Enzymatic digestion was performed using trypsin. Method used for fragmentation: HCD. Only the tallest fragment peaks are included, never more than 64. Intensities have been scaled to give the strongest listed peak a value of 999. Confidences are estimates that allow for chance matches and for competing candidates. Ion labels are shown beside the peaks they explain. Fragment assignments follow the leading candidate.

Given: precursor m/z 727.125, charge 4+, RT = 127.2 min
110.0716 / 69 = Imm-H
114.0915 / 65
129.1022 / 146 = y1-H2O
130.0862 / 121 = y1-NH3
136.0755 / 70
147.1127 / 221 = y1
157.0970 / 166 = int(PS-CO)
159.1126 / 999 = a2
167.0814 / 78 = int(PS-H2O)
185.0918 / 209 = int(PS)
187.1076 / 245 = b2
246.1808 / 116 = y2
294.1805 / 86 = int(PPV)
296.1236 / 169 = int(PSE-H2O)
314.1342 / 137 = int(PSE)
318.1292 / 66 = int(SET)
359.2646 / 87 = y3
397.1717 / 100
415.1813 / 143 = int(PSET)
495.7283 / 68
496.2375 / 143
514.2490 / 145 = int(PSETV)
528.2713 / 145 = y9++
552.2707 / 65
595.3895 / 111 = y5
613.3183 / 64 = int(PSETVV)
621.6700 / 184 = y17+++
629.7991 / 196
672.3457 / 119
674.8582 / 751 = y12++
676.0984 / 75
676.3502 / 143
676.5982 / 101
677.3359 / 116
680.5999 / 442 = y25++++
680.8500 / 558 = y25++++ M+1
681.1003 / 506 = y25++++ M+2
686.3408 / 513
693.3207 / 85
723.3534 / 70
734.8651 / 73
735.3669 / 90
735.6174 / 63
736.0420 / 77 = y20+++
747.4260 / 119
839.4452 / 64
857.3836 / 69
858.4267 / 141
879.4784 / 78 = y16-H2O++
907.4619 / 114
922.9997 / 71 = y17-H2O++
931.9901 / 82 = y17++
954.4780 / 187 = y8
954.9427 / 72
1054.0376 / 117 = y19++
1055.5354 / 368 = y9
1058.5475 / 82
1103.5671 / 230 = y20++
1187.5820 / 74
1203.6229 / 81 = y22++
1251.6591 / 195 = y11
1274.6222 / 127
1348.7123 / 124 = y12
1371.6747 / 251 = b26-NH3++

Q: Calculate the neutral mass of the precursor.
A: 2904.471 Da = 4 × (m/z − 1.00728).

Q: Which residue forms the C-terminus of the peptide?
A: The residue is lysine (K).

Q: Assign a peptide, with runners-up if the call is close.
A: SVPSETVVEDSRTGLPPVTDEN(+0.98)HVIVK
Reliability: 0.95